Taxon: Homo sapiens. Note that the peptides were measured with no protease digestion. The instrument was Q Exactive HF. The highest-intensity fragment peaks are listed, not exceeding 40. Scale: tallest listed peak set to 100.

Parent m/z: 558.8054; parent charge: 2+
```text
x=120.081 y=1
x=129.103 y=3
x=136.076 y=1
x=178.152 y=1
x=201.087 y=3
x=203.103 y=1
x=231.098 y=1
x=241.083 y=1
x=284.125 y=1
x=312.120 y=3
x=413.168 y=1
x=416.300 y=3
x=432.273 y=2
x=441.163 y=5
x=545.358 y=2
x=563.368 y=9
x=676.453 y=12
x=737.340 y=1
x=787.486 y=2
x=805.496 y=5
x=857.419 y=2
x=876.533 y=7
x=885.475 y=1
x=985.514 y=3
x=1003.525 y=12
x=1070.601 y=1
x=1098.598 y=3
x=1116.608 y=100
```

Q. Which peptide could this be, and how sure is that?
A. {"[-17.0265]-QEAELFRKI": "99%"}

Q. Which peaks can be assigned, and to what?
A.
Imm-F	120.081
b2	241.083
a3	284.125
b3	312.120
a4	413.168
y3	416.300
int(FRK)	432.273
b4	441.163
y4-H2O	545.358
y4	563.368
y5	676.453
y6-H2O	787.486
y6	805.496
b7	857.419
y7	876.533
b8	985.514
parent	1116.608